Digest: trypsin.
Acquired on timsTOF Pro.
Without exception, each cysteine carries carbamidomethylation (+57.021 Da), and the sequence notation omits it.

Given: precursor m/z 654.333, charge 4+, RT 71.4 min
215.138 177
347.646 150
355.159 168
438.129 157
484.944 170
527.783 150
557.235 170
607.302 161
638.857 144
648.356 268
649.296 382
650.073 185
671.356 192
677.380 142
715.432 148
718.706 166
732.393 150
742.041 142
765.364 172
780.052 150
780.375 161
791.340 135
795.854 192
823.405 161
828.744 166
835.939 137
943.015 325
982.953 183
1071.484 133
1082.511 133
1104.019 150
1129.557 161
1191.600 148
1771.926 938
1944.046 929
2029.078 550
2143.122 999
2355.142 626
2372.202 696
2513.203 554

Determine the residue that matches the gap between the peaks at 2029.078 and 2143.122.
The gap equals 114.044 and corresponds to asparagine (N), which has a residue mass of 114.043.

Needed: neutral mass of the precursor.
It is 2613.303 Da, since (m/z − 1.00728) × 4 gives that value.

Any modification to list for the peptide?
Negative.

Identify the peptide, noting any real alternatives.
IENDNSGLTFVRVDSDHIDNLIK (very strong)

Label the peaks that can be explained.
215.138,a2
527.783,y9^2
650.073,precursor-NH3^4
715.432,y6
823.405,b22^3
835.939,y14^2
943.015,y16^2
1129.557,y20^2
1771.926,y15
2029.078,y18
2143.122,y19
2355.142,b21
2372.202,y21

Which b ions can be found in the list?
b21 and b22.